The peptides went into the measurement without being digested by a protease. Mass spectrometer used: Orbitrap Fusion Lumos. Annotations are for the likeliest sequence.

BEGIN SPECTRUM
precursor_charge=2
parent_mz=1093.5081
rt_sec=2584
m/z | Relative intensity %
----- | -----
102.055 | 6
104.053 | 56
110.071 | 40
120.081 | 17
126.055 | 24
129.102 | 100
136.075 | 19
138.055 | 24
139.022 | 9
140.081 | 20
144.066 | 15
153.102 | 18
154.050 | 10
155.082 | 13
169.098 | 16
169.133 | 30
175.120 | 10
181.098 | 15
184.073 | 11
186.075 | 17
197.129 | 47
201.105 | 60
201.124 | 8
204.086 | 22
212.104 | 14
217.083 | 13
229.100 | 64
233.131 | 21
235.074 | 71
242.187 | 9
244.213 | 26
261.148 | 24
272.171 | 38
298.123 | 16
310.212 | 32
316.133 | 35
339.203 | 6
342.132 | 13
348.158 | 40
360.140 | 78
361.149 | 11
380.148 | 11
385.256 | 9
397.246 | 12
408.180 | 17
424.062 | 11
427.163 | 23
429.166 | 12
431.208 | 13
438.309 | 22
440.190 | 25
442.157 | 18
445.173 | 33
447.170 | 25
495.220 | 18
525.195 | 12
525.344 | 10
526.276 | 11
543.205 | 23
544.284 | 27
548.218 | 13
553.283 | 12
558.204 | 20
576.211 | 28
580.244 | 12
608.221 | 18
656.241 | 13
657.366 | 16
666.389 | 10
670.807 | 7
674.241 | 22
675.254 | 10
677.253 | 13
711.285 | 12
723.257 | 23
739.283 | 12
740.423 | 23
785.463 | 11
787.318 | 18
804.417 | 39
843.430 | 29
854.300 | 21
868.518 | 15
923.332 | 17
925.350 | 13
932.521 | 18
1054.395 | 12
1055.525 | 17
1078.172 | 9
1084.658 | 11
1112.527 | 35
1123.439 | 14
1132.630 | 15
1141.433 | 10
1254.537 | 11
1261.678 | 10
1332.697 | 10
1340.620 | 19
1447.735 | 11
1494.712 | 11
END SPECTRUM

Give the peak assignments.
b3 (360.140), b2 (229.100), a2 (201.105), imm(M) (104.053), int. ISM[+15.9949] (348.158), y7 (804.417), int. PMS (316.133), int. PMSE (445.173), int. PVI (310.212), b5 (576.211), int. PVISM[+15.9949] (544.284), b4 (447.170), y2 (261.148), y7-CH4SO (740.423), int. LKPV (438.309), b7 (854.300), b5-H2O (558.204), imm(Y) (136.075), y4 (495.220), y8 (932.521), y3 (408.180), int. PMS-H2O (298.123), int. PVISM[+15.9949]I (657.366), y10 (1132.630), y8-CH4SO (868.518), a5 (548.218), b3-H2O (342.132), b8 (925.350), a6 (711.285), b6 (739.283), int. PVIS (397.246), b9 (1054.395), b4-H2O (429.166), int. SEY (380.148), y13 (1447.735), y11 (1261.678), b10 (1141.433), y12 (1332.697), imm(E) (102.055)

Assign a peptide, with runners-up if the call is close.
MPMSEYDAESLKPVISM[+15.9949]IE
Conf.: almost certain, 99%

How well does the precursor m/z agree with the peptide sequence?
The calculated m/z comes out at 1093.5069, for an error of +1.1 ppm.

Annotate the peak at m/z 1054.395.
The peak at m/z 1054.395 belongs to b9, i.e. the first 9 residues (MPMSEYDAE), charge 1+.

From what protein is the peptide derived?
Uncharacterized protein LOC108253671 (LOC108253671, A0A1S4EN01), residues 18 to 36.